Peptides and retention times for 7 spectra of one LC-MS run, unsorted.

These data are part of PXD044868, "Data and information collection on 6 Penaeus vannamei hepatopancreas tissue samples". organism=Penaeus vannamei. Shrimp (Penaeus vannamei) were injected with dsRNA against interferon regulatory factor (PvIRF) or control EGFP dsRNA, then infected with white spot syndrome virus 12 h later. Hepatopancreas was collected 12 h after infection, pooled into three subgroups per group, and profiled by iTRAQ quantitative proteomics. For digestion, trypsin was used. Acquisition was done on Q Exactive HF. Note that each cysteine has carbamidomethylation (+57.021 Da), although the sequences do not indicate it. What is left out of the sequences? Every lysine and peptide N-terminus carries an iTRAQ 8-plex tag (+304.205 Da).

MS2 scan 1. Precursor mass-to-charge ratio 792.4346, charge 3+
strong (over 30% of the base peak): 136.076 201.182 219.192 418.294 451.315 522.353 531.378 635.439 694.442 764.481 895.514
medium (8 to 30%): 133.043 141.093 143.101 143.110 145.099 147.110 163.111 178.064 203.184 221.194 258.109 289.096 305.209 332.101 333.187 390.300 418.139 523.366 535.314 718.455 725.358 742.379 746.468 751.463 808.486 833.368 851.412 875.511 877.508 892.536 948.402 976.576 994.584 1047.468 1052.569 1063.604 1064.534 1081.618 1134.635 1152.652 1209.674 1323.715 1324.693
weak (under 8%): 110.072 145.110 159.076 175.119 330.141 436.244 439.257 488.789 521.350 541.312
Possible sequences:
1) IIYGGSVSAGNCQELAK: 99%
Matched peaks:
m/z 451.315: y1
m/z 522.353: y2
m/z 635.439: y3
m/z 764.481: y4
m/z 892.536: y5
m/z 1052.569: y6
m/z 418.294: b1
m/z 531.378: b2
m/z 694.442: b3
m/z 751.463: b4
m/z 808.486: b5
m/z 895.514: b6
m/z 994.584: b7
m/z 1081.618: b8
m/z 1152.652: b9
m/z 1209.674: b10
m/z 1323.715: b11
m/z 746.468: y4-H2O
m/z 875.511: y5-NH3
m/z 877.508: b6-H2O
m/z 976.576: b7-H2O
m/z 1063.604: b8-H2O
m/z 1134.635: b9-H2O
m/z 390.300: a1
m/z 159.076: int(SA)
m/z 258.109: int(QE)
m/z 289.096: int(CQ)
m/z 330.141: int(SAGN)
m/z 332.101: int(GNC)
m/z 418.139: int(CQE)
m/z 133.043: immonium C(cam)
m/z 136.076: immonium Y
m/z 305.209: whole tag
tR = 38.5 min

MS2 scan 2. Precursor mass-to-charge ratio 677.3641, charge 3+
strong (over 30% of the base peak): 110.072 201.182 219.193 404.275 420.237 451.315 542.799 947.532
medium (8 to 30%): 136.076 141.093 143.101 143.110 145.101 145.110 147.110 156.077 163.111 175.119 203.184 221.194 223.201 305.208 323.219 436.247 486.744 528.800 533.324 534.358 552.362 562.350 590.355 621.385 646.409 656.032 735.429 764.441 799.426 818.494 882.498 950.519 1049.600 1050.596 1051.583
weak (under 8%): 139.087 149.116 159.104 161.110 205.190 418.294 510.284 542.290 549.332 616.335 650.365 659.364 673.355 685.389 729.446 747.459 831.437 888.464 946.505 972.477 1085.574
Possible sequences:
1) DIITAEHFNSM(+15.99)K: 99%
Matched peaks:
m/z 451.315: y1
m/z 685.389: y3
m/z 799.426: y4
m/z 946.505: y5
m/z 542.290: y6^2
m/z 420.237: b1
m/z 533.324: b2
m/z 646.409: b3
m/z 747.459: b4
m/z 818.494: b5
m/z 947.532: b6
m/z 542.799: b7^2
m/z 616.335: b8^2
m/z 673.355: b9^2
m/z 534.358: y2-CH4SO
m/z 621.385: y3-CH4SO
m/z 735.429: y4-CH4SO
m/z 882.498: y5-CH4SO
m/z 510.284: y6-CH4SO^2
m/z 729.446: b4-H2O
m/z 656.032: parent-CH4SO^3
m/z 110.072: immonium H
tR = 33.2 min

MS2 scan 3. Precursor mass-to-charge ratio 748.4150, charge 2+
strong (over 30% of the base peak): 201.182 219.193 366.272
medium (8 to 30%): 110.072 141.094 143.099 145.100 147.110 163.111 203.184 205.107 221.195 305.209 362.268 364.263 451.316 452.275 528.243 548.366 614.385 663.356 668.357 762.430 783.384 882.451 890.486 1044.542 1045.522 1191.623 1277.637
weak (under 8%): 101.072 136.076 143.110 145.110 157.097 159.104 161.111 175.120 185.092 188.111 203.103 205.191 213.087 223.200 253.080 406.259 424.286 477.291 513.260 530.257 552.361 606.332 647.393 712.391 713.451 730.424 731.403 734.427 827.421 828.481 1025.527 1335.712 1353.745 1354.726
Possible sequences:
1) FTDDVYK: 95%
Matched peaks:
m/z 451.316: y1
m/z 614.385: y2
m/z 713.451: y3
m/z 828.481: y4
m/z 1044.542: y6
m/z 452.275: b1
m/z 668.357: b3
m/z 783.384: b4
m/z 882.451: b5
m/z 1045.522: b6
m/z 424.286: a1
m/z 136.076: immonium Y
tR = 34.5 min

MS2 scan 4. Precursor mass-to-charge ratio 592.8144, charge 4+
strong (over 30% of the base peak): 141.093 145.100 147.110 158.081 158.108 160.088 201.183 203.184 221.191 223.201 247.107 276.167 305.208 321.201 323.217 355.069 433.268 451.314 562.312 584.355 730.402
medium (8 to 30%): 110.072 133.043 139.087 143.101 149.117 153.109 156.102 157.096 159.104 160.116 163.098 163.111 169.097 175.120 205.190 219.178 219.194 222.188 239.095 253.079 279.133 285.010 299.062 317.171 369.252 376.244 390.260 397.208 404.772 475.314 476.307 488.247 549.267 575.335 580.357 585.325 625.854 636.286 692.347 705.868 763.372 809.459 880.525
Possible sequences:
1) QEPALDCTSAAKPDTR: 99%
Matched peaks:
m/z 175.120: y1
m/z 276.167: y2
m/z 488.247: y4
m/z 575.335: y8^2
m/z 625.854: y9^2
m/z 705.868: y10^2
m/z 763.372: y11^2
m/z 433.268: b1
m/z 562.312: b2
m/z 730.402: b4
m/z 397.208: int(PALD)
m/z 133.043: immonium C(cam)
tR = 25.4 min

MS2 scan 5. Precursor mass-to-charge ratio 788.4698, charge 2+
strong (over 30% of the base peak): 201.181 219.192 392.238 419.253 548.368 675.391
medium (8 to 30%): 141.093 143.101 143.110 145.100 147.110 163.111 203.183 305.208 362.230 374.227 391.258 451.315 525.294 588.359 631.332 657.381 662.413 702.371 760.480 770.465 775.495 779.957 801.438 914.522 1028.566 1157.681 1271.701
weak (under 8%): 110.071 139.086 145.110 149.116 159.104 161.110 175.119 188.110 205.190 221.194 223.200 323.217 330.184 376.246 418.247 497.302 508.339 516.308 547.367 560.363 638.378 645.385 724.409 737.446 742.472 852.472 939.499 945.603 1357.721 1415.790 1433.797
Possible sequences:
1) NPDAVLNPK: 99%
Matched peaks:
m/z 451.315: y1
m/z 548.368: y2
m/z 662.413: y3
m/z 775.495: y4
m/z 945.603: y6
m/z 1157.681: y8
m/z 419.253: b1
m/z 516.308: b2
m/z 631.332: b3
m/z 702.371: b4
m/z 801.438: b5
m/z 914.522: b6
m/z 1028.566: b7
m/z 645.385: y3-NH3
m/z 391.258: a1
m/z 779.957: parent-NH3^2
tR = 29.2 min

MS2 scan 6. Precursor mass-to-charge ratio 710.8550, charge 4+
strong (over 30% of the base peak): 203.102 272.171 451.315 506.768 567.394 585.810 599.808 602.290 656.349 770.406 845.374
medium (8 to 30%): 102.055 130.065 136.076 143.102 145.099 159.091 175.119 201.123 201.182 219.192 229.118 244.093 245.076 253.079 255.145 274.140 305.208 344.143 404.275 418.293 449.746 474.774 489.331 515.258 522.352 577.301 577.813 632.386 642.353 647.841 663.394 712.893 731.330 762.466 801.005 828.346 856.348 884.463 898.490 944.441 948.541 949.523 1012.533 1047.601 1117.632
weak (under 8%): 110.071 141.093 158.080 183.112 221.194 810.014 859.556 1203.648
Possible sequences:
1) VLDHENWILDLDEVNESNEPR: 99%
Matched peaks:
m/z 175.119: y1
m/z 272.171: y2
m/z 515.258: y4
m/z 602.290: y5
m/z 731.330: y6
m/z 845.374: y7
m/z 944.441: y8
m/z 404.275: b1
m/z 632.386: b3
m/z 898.490: b5
m/z 449.746: b5^2
m/z 1012.533: b6
m/z 506.768: b6^2
m/z 599.808: b7^2
m/z 656.349: b8^2
m/z 712.893: b9^2
m/z 770.406: b10^2
m/z 884.463: b12^2
m/z 255.145: y2-NH3
m/z 828.346: y7-NH3
m/z 647.841: b8-NH3^2
m/z 201.123: int(LD-CO)
m/z 229.118: int(LD)
m/z 244.093: int(EN)
m/z 245.076: int(DE)
m/z 344.143: int(DLD)
m/z 102.055: immonium E
m/z 110.071: immonium H
m/z 159.091: immonium W
tR = 53.5 min

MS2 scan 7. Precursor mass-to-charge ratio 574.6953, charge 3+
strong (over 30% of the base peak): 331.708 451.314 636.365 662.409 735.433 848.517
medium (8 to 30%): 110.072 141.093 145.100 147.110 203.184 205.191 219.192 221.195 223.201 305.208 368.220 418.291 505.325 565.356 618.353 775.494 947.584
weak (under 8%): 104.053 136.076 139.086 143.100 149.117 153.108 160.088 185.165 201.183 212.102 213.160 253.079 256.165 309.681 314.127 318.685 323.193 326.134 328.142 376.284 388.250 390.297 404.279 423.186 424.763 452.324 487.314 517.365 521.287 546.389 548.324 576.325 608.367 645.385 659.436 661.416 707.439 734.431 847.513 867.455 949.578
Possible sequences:
1) LSMVIVLPNK: 99%
Matched peaks:
m/z 451.314: y1
m/z 565.356: y2
m/z 662.409: y3
m/z 331.708: y3^2
m/z 775.494: y4
m/z 388.250: y4^2
m/z 418.291: b1
m/z 505.325: b2
m/z 636.365: b3
m/z 735.433: b4
m/z 848.517: b5
m/z 947.584: b6
m/z 645.385: y3-NH3
m/z 323.193: y3-NH3^2
m/z 487.314: b2-H2O
m/z 618.353: b3-H2O
m/z 390.297: a1
m/z 608.367: a3
m/z 707.439: a4
m/z 185.165: int(VI-CO)
m/z 212.102: int(PN)
m/z 213.160: int(VI)
m/z 104.053: immonium M
m/z 305.208: whole tag
tR = 52.4 min